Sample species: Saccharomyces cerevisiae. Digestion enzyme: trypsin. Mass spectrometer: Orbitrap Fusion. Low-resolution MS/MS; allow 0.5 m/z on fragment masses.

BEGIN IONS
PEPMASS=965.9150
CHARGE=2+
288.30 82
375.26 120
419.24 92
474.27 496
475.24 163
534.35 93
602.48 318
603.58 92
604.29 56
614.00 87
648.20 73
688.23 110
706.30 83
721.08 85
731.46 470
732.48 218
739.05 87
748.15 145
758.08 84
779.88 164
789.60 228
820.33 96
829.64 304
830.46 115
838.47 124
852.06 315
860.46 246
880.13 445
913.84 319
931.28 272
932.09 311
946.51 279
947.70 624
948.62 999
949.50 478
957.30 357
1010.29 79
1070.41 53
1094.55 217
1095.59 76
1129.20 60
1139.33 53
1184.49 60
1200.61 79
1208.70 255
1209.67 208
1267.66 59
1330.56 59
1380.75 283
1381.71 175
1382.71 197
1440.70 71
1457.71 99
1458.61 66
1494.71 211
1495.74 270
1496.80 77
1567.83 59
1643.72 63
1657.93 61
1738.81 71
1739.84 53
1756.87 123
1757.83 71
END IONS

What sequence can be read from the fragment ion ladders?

The precursor appears at m/z 965.9150 with charge 2+; its neutral mass is 1929.815 Da.

The y series goes from the C-terminus, and its starting value is water plus a proton (19.018):
y2 288.30: +269.28 = a gap that may be L/I + R (this step gives no order)
y3 474.27: +185.97 = W
y4 602.48: +128.21 = K/Q
y5 731.46: +128.98 = E
y6 860.46: +129.00 = E
y7 947.70: +87.24 = S
y8 1094.55: +146.85 = perhaps F, or M(+15.99)
y9 1208.70: +114.15 = N
y10 1380.75: +172.05 = D(+57.02)
y11 1494.71: +113.96 = N
y12 1657.93: +163.22 = Y
Gap from the last y ion to MH+: 272.89 = a gap that may be C(+57.02) + L/I, or S + W (this step gives no order)

b series, N-terminal residue first, counted from a proton (1.007):
b ion 1200.61: +1199.60 = a stretch that the mass alone does not identify
b ion 1457.71: +257.10 = a gap that may be A + W, or C(+57.02) + P, or E + K/Q, or R + T (this step gives no order)
b ion 1643.72: +186.01 = W
b ion 1756.87: +113.15 = L/I
MH+ minus water minus the last b ion: 155.94 = R

So far the sequence reads [272.89]YND[Carbamidomethyl]N[146.85]SEE(K/Q)WLR, with masses in place of the unread parts. Each L may be isoleucine.

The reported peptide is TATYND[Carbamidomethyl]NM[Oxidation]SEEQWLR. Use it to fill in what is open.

272.89 = TAT (calculated 273.132)
146.85 = M[Oxidation] (calculated 147.035)
Whole peptide: calculated 1929.816 Da, measured 1929.815.

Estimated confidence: probable
Matched peaks: 288.30 -> y2; 474.27 -> y3; 602.48 -> y4; 731.46 -> y5; 860.46 -> y6; 947.70 -> y7; 1094.55 -> y8; 1208.70 -> y9; 1380.75 -> y10; 1494.71 -> y11; 748.15 -> y11 2+; 1657.93 -> y12; 829.64 -> y12 2+; 880.13 -> y13 2+; 1200.61 -> b10; 1457.71 -> b12; 1643.72 -> b13; 1756.87 -> b14; 739.05 -> y11-H2O 2+; 419.24 -> b4-H2O; 534.35 -> b5-NH3; 706.30 -> b6-NH3; 1440.70 -> b12-NH3; 1738.81 -> b14-H2O; 820.33 -> b7-NH3 or y12-H2O 2+; 957.30 -> prec-H2O 2+; 475.24 -> y3 13C; 603.58 -> y4 13C; 732.48 -> y5 13C; 1095.59 -> y8 13C; 1209.67 -> y9 13C; 1381.71 -> y10 13C; 1458.61 -> b12 13C; 1757.83 -> b14 13C